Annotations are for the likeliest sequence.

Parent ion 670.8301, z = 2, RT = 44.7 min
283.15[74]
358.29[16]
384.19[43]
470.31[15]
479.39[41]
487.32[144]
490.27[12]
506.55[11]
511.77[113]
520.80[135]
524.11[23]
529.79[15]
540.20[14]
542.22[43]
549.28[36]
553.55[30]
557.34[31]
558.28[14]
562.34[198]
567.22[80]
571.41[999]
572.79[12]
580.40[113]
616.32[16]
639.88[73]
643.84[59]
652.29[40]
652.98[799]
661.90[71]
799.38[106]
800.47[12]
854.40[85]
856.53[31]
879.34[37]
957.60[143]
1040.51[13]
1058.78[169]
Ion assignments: 283.15 is y(2) +TY, 384.19 is y(3) +T, 542.22 is y(5) +GT, 854.40 is y(8) +PSQ, 358.29 is b(1) +(tmt)-Q, 487.32 is b(2) +E, 799.38 is b(5) +PSQ, 856.53 is b(6) +G, 957.60 is b(7) +T, 524.11 is y(5)-18, 652.29 is y(6)-18, 470.31 is b(2)-17, 567.22 is b(3)-17, 1040.51 is b(8)-18, 661.90 is precursor-18^2, 800.47 is b(5) 13C
Hits:
  (tmt)-QEPSQGTTTY, high, 99%
Modifications: a TMT 6/10/11-plex tag on the N-terminus | Formula: C54[13C]4H90N13[15N]O22 | Explained intensity: 24% | Bond coverage: 6 of 9 | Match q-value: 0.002 | Measured neutral mass: 1339.646 Da | Specificity: one end was not made by the enzyme | Order not fixed by the main ion series: P3-Q5, T9-Y10

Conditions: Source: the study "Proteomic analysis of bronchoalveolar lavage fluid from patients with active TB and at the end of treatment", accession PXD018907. The sample comes from Homo sapiens. Sample conditions: material: bronchoalveolar lavage fluid supernatant; mixed groups: active TB pretreatment and end of treatment in one TMT set; extract: albumin and IgG depleted, C18 StageTip fractionated peptides; fraction: fraction 1. Digestion of the proteins employed trypsin. MS2 spectra: CID, acquired on Orbitrap Fusion Lumos. Expect fragment mass errors of up to 0.5 m/z.